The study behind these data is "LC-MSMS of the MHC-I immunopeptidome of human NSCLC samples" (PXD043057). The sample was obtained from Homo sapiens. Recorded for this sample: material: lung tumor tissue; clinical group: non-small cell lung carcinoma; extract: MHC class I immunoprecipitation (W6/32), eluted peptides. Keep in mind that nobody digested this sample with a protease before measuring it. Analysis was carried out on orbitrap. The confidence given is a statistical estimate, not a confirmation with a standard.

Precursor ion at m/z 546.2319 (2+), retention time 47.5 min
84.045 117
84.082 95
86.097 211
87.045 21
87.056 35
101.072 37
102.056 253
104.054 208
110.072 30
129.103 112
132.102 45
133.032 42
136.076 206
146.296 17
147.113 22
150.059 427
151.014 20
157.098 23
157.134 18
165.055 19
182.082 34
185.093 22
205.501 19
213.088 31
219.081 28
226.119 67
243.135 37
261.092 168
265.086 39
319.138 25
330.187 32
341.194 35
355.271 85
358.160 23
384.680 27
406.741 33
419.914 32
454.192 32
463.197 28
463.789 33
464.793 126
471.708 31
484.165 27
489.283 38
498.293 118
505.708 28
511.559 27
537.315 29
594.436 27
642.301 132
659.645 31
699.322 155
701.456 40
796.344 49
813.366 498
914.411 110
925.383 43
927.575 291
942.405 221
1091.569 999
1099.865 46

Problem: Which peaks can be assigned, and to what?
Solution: 84.045 [immonium E-H2O], 87.056 [immonium N], 102.056 [immonium E], 104.054 [immonium M], 150.059 [y1], 157.098 [a2], 185.093 [b2], 261.092 [y2-H2O], 341.194 [b3], 454.192 [y7 2+], 463.197 [b8-NH3 2+], 471.708 [b8 2+], 642.301 [b5], 699.322 [b6], 796.344 [b7-NH3], 813.366 [b7], 914.411 [a8], 925.383 [b8-NH3], 942.405 [b8]

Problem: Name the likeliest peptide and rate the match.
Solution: {"SPRWDGNEM": "99%"}

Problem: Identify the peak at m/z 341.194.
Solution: m/z: 341.194 | Ion: b3 | Description: the first 3 residues (SPR), charge 1+